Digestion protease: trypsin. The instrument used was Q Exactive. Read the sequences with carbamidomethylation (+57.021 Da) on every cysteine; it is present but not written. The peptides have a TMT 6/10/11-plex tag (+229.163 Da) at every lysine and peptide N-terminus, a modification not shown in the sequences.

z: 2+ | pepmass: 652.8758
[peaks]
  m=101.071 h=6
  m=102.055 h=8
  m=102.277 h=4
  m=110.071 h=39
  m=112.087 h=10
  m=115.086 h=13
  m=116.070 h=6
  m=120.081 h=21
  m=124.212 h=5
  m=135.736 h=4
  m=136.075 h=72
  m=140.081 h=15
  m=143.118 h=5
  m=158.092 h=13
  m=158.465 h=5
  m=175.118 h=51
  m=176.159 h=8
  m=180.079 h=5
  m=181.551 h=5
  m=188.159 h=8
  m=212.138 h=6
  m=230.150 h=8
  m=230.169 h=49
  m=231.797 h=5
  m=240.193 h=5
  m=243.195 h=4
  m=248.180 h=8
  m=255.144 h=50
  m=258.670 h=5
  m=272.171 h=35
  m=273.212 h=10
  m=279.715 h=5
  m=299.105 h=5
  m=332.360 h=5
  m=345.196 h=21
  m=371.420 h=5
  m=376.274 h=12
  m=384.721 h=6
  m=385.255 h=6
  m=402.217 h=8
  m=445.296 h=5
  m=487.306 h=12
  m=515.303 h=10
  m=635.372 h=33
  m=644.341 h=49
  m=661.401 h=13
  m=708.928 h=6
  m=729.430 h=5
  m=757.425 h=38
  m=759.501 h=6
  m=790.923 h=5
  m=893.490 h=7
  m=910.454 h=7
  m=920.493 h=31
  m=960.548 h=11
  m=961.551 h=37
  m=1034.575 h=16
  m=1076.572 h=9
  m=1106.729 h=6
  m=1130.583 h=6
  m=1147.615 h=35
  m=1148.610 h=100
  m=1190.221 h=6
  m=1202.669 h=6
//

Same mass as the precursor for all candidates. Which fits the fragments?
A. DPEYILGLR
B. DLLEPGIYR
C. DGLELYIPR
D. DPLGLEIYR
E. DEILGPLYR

(C)
Looking at matched b and y ions, we get 3 for A, 3 for B, 11 for C, 3 for D and 4 for E.

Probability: 0.99
Fragment annotation: 102.055 -> imm. E | 112.087 -> imm. R-NH3 | 136.075 -> imm. Y | 158.092 -> y1-NH3 | 175.118 -> y1 | 230.169 -> intact tag | 255.144 -> y2-NH3 | 272.171 -> y2 | 345.196 -> b1 | 385.255 -> y3 | 402.217 -> b2 | 487.306 -> a3 | 515.303 -> b3 | 644.341 -> b4 | 661.401 -> y5 | 729.430 -> a5 | 757.425 -> b5 | 920.493 -> b6 | 960.548 -> y8